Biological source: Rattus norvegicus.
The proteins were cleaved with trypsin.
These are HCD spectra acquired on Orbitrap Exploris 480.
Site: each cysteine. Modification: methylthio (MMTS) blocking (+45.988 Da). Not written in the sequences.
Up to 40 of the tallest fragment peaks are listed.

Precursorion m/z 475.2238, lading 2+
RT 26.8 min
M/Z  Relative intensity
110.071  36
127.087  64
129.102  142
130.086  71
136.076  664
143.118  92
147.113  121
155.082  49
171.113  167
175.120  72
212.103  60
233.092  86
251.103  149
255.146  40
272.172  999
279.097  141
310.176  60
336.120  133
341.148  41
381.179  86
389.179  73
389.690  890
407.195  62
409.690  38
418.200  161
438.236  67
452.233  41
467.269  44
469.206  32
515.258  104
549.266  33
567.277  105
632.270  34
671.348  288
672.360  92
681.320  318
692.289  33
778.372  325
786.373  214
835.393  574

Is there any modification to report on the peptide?
No.

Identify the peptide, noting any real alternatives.
YDGVQDPR
Confidence in the match: very strong, 99%
Runners-up: none close

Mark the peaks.
  136.076 imm Y
  175.120 y1
  251.103 a2
  255.146 y2-NH3
  272.172 y2
  279.097 b2
  336.120 b3
  341.148 internal QDP
  515.258 y4
  671.348 y6
  786.373 y7